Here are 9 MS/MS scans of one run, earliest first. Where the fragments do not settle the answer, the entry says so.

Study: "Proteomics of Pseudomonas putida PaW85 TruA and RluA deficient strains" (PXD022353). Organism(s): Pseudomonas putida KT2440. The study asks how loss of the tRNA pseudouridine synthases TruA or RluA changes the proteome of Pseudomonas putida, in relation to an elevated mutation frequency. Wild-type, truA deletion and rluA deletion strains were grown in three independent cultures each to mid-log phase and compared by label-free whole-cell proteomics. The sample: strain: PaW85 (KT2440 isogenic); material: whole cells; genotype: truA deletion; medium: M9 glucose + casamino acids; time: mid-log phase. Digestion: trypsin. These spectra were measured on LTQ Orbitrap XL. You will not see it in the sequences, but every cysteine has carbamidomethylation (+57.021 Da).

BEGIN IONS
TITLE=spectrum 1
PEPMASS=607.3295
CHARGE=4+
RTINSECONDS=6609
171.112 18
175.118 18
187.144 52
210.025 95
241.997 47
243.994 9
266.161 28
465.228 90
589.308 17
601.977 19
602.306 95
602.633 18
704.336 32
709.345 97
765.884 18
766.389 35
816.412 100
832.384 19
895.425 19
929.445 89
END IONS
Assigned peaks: 175.118 y1; 589.308 y4; 704.336 y5; 929.445 y7; 465.228 y7^2; 266.161 b2
Hits:
* HKPSPLLVKPAEQAPQDVWER at M+1: fairly confident

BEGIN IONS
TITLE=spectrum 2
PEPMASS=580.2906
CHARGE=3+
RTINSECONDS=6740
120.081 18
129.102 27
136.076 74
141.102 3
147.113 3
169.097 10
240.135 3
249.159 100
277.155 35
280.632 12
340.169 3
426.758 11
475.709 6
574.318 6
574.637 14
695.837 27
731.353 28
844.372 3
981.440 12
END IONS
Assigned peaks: 147.113 y1; 844.372 y7; 981.440 y8; 695.837 y12^2; 731.353 y13^2; 277.155 b2; 129.102 y1-H2O; 249.159 a2; 141.102 int AP-CO; 169.097 int AP; 240.135 int APA; 136.076 immonium Y
Hits:
* YIAPAIQHAGWDMHK at M+1: fairly confident

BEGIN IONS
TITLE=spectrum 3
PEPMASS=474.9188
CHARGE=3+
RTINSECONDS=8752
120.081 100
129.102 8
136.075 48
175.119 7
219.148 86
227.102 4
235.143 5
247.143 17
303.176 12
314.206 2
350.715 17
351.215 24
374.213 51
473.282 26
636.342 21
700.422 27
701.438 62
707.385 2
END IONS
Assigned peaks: 175.119 y1; 303.176 y3; 374.213 y4; 473.282 y5; 636.342 y6; 707.385 y7; 136.075 immonium Y
Hits:
* AGSASLDLAYVAAGR at M+1: fairly confident

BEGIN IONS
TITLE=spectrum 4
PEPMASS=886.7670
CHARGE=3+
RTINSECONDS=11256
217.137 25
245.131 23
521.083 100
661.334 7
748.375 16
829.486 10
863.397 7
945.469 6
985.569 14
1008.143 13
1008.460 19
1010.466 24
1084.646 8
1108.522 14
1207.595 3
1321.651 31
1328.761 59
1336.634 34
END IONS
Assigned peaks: 748.375 y7; 863.397 y8; 1010.466 y9; 1321.651 y12; 661.334 y12^2; 945.469 b9; 1108.522 b10; 1207.595 b11; 1336.634 b12
Hits:
* RTLEETGGTYVEPTIFDGVTNAMR at M+1: fairly confident

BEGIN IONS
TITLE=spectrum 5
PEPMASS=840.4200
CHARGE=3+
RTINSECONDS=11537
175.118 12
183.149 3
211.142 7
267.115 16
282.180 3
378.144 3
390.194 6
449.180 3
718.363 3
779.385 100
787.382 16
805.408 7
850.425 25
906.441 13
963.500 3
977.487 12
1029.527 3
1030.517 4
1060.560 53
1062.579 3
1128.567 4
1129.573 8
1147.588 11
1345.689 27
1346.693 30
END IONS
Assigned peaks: 175.118 y1; 779.385 y6; 390.194 y6^2; 850.425 y7; 963.500 y8; 1060.560 y9; 1147.588 y10; 1345.689 y12; 1129.573 y10-H2O; 378.144 b3-H2O; 449.180 b4-H2O; 267.115 a2; 183.149 int PL-CO; 211.142 int PL; 282.180 int PLA; 1346.693 y12 13C
Hits:
* MYTAIGYAAQTPTSPLAPMTFQR at M+3: fairly confident

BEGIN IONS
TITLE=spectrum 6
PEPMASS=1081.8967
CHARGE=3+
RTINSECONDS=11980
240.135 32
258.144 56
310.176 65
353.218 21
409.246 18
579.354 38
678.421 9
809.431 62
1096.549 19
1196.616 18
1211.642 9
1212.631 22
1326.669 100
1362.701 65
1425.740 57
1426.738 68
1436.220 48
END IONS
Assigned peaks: 310.176 y2; 409.246 y3; 579.354 y5; 678.421 y6; 1211.642 y10; 1326.669 y11; 1425.740 y12; 1096.549 y19^2; 1196.616 y21^2; 1362.701 y24^2; 1436.220 y25^2; 258.144 b3; 240.135 b3-H2O; 353.218 b4-H2O; 1426.738 y12 13C
Hits:
* GLSLFANFTVHDKATN(deam)VVDNYQQVGLVYK at M+2: fairly confident

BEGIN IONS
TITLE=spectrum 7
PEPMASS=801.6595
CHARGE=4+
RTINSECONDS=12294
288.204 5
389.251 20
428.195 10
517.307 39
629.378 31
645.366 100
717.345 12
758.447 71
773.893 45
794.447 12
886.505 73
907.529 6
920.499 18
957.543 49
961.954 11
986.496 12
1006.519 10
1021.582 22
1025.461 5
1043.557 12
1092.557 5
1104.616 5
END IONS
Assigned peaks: 288.204 y2; 389.251 y3; 517.307 y4; 645.366 y5; 758.447 y6; 886.505 y7; 957.543 y8; 1104.616 y9; 428.195 int PAMGA
Hits:
* GTPAMGAPDLTHPQAFIYGSSFAQLQQTIR: tentative
* GTPAMGAPNLTHPQAFIYGSSFAQLQQTIR at M+1: doubtful
The fragments do not clearly separate these candidates.

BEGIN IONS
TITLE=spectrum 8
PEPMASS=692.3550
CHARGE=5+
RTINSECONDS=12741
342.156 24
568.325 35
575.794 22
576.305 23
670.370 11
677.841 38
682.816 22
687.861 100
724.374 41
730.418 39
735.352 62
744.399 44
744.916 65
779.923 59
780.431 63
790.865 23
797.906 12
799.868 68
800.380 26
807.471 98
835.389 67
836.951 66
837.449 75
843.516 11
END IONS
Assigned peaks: 807.471 y7; 575.794 y10^2; 677.841 y12^2; 735.352 y13^2; 799.868 y14^2; 835.389 y15^2; 342.156 b3; 568.325 b5; 790.865 y14-H2O^2
Hits:
* GFHLLTSKPVM(ox)YIANVAEDGFDNNPHLDVVK at M+1: fairly confident

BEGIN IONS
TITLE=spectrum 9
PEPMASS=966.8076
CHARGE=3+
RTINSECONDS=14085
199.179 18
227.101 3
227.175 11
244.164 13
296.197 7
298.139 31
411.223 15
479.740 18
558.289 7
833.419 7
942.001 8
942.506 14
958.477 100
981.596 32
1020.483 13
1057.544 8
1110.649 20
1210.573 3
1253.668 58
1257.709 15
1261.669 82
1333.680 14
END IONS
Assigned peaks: 958.477 y8; 479.740 y8^2; 1057.544 y9; 1253.668 y11; 1020.483 b10; 296.197 int PVV
Hits:
* GGYEGMQIALPSEYM(ox)PVVPMENLAQR at M+2: tentative